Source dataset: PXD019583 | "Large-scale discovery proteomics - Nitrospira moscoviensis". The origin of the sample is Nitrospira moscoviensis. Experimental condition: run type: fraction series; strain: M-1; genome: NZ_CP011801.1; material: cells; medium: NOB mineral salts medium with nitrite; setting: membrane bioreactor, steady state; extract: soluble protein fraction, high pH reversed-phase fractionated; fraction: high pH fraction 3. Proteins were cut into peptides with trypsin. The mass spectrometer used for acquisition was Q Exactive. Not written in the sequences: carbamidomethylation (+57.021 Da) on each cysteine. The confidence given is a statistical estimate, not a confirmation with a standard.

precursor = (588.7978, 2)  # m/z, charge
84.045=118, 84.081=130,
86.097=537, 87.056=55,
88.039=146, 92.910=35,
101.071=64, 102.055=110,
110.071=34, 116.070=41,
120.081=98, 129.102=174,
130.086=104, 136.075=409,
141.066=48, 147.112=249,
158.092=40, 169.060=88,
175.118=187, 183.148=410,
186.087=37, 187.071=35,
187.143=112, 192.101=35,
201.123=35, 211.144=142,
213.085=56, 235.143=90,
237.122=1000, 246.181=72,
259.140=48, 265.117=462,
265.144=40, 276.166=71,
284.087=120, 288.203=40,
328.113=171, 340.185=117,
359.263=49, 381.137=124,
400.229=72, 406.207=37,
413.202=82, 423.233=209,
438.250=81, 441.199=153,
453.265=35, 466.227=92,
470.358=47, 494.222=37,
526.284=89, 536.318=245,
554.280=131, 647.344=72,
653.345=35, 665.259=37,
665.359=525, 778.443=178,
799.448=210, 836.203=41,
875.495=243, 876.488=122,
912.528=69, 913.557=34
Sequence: EGDPIEIFTR
Probability: 99%
PTMs: none
Molecular formula: C52H81N13O18
Calculated monoisotopic mass: 1175.5823 Da
Precursor error: -1.0 ppm
Share of listed intensity explained: 39%
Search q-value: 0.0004
Protein: Putative RND efflux system, membrane fusion protein (NITMOv2_0021, A0A0K2G6B4)
Location: 221-230
Taxon: Nitrospira moscoviensis
Labelled peaks:
84.045=118 "imm E-H2O", 84.081=130 "?",
86.097=537 "imm L/I", 87.056=55 "?",
88.039=146 "imm D", 92.910=35 "?",
101.071=64 "?", 102.055=110 "a1",
110.071=34 "?", 116.070=41 "?",
120.081=98 "imm F", 129.102=174 "?",
130.086=104 "?", 136.075=409 "?",
141.066=48 "?", 147.112=249 "?",
158.092=40 "y1-NH3", 169.060=88 "b2-H2O",
175.118=187 "y1", 183.148=410 "?",
186.087=37 "?", 187.071=35 "b2",
187.143=112 "?", 192.101=35 "?",
201.123=35 "?", 211.144=142 "?",
213.085=56 "?", 235.143=90 "?",
237.122=1000 "?", 246.181=72 "?",
259.140=48 "y2-NH3", 265.117=462 "?",
265.144=40 "?", 276.166=71 "y2",
284.087=120 "b3-H2O", 288.203=40 "?",
328.113=171 "?", 340.185=117 "internal-PIE",
359.263=49 "?", 381.137=124 "b4-H2O",
400.229=72 "?", 406.207=37 "y3-NH3",
413.202=82 "?", 423.233=209 "y3",
438.250=81 "y7++", 441.199=153 "?",
453.265=35 "?", 466.227=92 "?",
470.358=47 "?", 494.222=37 "b5-H2O",
526.284=89 "?", 536.318=245 "y4",
554.280=131 "?", 647.344=72 "y5-H2O",
653.345=35 "?", 665.259=37 "?",
665.359=525 "y5", 778.443=178 "y6",
799.448=210 "?", 836.203=41 "?",
875.495=243 "y7", 876.488=122 "?",
912.528=69 "?", 913.557=34 "?"